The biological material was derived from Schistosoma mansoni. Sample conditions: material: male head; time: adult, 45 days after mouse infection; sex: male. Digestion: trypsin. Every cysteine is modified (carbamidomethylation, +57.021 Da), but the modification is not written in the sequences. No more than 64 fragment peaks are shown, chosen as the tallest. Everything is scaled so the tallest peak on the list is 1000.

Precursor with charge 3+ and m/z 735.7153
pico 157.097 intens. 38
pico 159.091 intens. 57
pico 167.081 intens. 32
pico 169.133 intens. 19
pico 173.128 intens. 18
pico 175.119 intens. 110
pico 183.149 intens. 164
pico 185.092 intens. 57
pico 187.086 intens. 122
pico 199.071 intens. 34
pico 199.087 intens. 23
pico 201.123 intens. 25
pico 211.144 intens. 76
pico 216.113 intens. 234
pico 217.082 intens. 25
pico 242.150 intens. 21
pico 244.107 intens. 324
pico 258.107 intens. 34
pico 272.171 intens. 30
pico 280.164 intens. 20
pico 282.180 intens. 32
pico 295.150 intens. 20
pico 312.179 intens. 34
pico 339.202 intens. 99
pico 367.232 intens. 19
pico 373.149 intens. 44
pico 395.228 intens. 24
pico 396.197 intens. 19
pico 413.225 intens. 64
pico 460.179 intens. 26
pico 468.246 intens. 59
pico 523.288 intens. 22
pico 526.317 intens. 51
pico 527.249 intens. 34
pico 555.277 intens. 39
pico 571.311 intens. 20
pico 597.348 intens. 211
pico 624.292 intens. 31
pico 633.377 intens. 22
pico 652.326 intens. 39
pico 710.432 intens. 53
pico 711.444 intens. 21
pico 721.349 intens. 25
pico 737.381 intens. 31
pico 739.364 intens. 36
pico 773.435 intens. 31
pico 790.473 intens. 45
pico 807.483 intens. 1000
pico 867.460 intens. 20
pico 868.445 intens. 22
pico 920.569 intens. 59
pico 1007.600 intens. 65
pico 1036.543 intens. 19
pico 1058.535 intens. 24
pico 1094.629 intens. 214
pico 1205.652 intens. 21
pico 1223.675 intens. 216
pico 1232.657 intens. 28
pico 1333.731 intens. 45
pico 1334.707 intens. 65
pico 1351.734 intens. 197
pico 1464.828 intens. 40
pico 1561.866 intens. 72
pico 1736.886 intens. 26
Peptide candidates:
1. GWESPSPIQESSIPIALTHR, probability 0.99
Modifications: none; Chemical formula: C98H153N27O31; Calculated mass: 2204.1226 Da; Mass error: +0.7 ppm; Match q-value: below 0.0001; Species: Schistosoma mansoni; Measured neutral mass: 2204.124 Da; Residues whose order the peaks leave open: G1-W2, P5-S6
Matched peaks:
175.119  y1
312.179  y2
413.225  y3
526.317  y4
597.348  y5
710.432  y6
807.483  y7
920.569  y8
1007.600  y9
1094.629  y10
1223.675  y11
1351.734  y12
1464.828  y13
1561.866  y14
244.107  b2
373.149  b3
460.179  b4
295.150  y2-17
396.197  y3-17
1205.652  y11-18
1333.731  y12-18
1334.707  y12-17
216.113  a2
157.097  int. SP-28
167.081  int. SP-18
173.128  int. SI-28
183.149  int. PI-28
185.092  int. SP
199.071  int. ES-18
201.123  int. SI
211.144  int. PI
217.082  int. ES
242.150  int. IQ
258.107  int. QE
282.180  int. PIA
339.202  int. PIQ
395.228  int. PSPI
468.246  int. PIQE
523.288  int. PSPIQ
555.277  int. PIQES
652.326  int. PSPIQE
159.091  immonium W